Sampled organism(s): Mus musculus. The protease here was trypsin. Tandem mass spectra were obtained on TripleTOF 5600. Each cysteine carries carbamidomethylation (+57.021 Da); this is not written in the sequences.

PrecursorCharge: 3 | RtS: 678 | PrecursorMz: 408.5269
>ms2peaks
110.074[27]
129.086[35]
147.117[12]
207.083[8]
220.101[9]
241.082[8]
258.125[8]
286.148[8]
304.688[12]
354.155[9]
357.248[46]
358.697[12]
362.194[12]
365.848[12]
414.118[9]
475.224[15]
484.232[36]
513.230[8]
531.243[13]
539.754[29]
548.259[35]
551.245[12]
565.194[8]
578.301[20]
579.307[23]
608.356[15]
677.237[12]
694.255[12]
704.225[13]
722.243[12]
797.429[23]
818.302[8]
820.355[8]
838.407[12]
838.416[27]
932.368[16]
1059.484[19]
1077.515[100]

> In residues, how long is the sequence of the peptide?
11 residues.

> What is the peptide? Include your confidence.
GAQEDDNHPLK
How sure: confident, 99%

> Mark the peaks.
immonium H 110.074
y3 357.248
y6(2+) 362.194
y8-H2O(2+) 475.224
y8(2+) 484.232
y9-NH3(2+) 539.754
y9(2+) 548.259
y5 608.356
y7 838.407
y9-H2O 1077.515